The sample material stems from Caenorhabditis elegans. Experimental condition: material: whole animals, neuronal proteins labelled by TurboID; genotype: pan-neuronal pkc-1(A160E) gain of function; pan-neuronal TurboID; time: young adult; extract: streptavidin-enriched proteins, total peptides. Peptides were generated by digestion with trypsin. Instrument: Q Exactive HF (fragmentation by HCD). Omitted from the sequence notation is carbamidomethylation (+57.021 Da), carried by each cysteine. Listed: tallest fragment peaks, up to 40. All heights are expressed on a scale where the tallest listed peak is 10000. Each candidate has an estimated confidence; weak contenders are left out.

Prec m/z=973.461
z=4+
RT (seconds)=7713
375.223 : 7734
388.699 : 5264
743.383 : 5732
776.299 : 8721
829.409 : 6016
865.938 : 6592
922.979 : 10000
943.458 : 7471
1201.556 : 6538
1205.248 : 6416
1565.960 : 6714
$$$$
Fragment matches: 375.223 is y_3; 829.409 is y_7; 943.458 is y_8; 1201.556 is y_11; 865.938 is b_16²⁺
Putative peptide: VLDKEQGDKIFDDGVALPTAFEDDAGSNNSGFYDLK
How sure: toss-up
Precursor neutral mass: 3889.815 Da